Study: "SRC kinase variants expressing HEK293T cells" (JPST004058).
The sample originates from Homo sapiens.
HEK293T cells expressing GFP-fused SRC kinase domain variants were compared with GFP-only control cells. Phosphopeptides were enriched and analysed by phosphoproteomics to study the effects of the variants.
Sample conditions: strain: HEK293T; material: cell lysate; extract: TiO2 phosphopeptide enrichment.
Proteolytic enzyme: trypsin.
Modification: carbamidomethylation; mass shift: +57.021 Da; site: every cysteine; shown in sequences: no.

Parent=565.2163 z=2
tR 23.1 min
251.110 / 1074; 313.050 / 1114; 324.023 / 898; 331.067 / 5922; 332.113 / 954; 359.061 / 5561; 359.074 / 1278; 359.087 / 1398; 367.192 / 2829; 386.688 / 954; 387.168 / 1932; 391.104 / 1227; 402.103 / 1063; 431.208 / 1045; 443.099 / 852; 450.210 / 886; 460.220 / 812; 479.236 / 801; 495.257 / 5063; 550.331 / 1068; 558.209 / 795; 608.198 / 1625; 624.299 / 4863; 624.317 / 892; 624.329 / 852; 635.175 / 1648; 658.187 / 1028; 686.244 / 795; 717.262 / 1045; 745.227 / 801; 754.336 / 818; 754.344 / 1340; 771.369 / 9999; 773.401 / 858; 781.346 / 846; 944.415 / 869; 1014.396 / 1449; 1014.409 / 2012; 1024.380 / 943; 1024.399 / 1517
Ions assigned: 495.257 -> y4, 624.299 -> y5 +E, 771.369 -> y6 +F, 1014.396 -> y7 +Y[Phospho], 359.061 -> b2 +DY[Phospho], 635.175 -> b4 +FE, 754.344 -> y6-NH3, 745.227 -> b5-H2O, 331.067 -> a2, 391.104 -> Y[Phospho]F internal
Putative peptide: DY[Phospho]FEQYGK
Probability correct: 0.99
Molecular formula: C49H65N10O19P; Calculated mass: 1128.4165 Da; Precursor error: +1.4 ppm; Matched intensity: 53%; Backbone bonds with an ion: 4 of 7; Order not shown by the fragments: Q5-K8